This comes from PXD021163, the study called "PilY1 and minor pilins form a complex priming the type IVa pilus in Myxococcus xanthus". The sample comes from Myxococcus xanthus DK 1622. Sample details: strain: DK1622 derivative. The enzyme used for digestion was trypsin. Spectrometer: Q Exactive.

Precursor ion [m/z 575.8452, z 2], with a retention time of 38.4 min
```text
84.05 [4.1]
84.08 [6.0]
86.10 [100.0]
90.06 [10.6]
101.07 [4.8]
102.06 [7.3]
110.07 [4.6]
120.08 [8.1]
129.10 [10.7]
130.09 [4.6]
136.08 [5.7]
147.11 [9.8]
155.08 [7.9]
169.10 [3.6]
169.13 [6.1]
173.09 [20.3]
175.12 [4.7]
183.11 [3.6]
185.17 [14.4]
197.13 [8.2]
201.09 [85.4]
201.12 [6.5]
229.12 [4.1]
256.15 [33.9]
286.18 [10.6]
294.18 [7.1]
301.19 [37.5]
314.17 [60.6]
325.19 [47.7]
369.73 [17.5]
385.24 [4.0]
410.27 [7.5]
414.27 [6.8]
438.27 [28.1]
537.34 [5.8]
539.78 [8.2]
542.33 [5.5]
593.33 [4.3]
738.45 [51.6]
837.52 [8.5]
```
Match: AEIVPVQIPGK
How sure: very strong, 99%
Mods: none
Theoretical neutral mass: 1149.6758 Da
Mass error: +0.1 ppm
Matched intensity: 80%
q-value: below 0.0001
Source protein: acetyl-CoA C-acetyltransferase (MXAN_3791, Q1D5V0)
Protein's organism: Myxococcus xanthus
Residues the ladder does not order: A1-E2, P5-V6, P9-G10
Fragment annotation:
imm. E-H2O 84.05
imm. K-NH3 84.08
imm. L/I 86.10
imm. Q 101.07
imm. E 102.06
y(1)-H2O 129.10
y(1)-NH3 130.09
y(1) 147.11
internal PG 155.08
internal VP-CO 169.13
a(2) 173.09
internal VP 197.13
b(2) 201.09
a(3) 286.18
y(3) 301.19
b(3) 314.17
internal PVQ 325.19
y(7)^2+ 369.73
y(4) 414.27
internal PVQI 438.27
y(5) 542.33
y(7) 738.45
y(8) 837.52